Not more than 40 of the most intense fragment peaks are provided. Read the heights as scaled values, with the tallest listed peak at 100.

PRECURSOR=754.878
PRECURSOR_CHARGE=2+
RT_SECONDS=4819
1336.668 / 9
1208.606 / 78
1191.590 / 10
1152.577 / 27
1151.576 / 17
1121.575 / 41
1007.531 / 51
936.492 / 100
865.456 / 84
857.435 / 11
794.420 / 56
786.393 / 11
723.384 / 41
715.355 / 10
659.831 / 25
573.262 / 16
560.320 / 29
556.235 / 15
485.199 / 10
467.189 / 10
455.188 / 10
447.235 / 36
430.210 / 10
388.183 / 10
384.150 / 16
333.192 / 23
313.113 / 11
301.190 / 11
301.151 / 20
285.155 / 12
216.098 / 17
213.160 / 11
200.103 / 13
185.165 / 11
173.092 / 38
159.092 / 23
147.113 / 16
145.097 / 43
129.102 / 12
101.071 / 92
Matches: {"TAQSNAAAAYLNWK": "50%", "TAQSNAAAAYINWK": "50%"}
I/L variants: identical fragment masses.
Marked peaks, taking the likeliest candidate: [(936.492, "y8+"), (101.071, "imm. Q"), (865.456, "y7+"), (1208.606, "y11+"), (794.420, "y6+"), (1007.531, "y9+"), (145.097, "a2+"), (723.384, "y5+"), (1121.575, "y10+"), (173.092, "b2+"), (447.235, "y3+"), (560.320, "y4+"), (659.831, "y12-H2O++"), (159.092, "imm. W"), (333.192, "y2+"), (301.151, "b3+"), (216.098, "int(QS)"), (147.113, "y1+"), (573.262, "b6+"), (556.235, "b6-NH3+"), (200.103, "int(AQ)"), (285.155, "int(AAAA)"), (129.102, "y1-H2O+"), (388.183, "b4+"), (485.199, "b5-NH3+"), (430.210, "y3-NH3+"), (1191.590, "y11-NH3+"), (1336.668, "y12+")]

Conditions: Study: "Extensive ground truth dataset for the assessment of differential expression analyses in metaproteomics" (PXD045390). Digestion was done with trypsin. Run on Orbitrap Exploris 480, fragmented with HCD.